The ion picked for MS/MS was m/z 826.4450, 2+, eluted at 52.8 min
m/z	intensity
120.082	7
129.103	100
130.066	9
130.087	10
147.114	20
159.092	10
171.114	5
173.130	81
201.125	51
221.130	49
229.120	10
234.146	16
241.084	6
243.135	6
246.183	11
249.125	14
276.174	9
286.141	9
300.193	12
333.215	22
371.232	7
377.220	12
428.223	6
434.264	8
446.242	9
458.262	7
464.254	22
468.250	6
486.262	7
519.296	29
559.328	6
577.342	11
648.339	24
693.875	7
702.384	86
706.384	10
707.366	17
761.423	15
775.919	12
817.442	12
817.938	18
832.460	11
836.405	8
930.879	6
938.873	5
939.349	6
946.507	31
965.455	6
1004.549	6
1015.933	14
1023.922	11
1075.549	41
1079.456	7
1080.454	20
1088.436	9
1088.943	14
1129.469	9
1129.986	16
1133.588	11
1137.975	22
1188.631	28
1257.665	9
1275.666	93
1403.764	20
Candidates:
* TFKSLENAIEWSVK - 99%
PTMs: none | Chemical formula: C76H118N18O23 | Share of listed intensity explained: 77% | Cleavages seen: 13 of 13 | From protein: Protein phosphatase methylesterase 1 (PPME1, Q9Y570) | Protein positions: 204-217 | Species: Homo sapiens
Ion assignments: y1-H2O at 129.103; y11 at 1275.666; y12++ at 702.384; int SL-CO at 173.130; int SL at 201.125; a2 at 221.130; y9 at 1075.549; y8 at 946.507; y4 at 519.296; y10 at 1188.631; y5 at 648.339; y3 at 333.215; b4 at 464.254; y1 at 147.114; y12 at 1403.764; p-NH3++ at 817.938; y6 at 761.423; b2 at 249.125; p-H2O++ at 817.442; b3 at 377.220; y13++ at 775.919; b5 at 577.342; y7 at 832.460; y2 at 246.183; b10 at 1133.588; b6 at 706.384; imm W at 159.092; y1-NH3 at 130.087; int FK at 276.174; b4-H2O at 446.242; y11-H2O at 1257.665; imm F at 120.082; y12-NH3++ at 693.875; int KSLE at 458.262; b5-H2O at 559.328; int LE at 243.135; b9 at 1004.549

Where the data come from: The biological material was derived from Homo sapiens. The proteins underwent trypsin digestion. Fragmentation | HCD.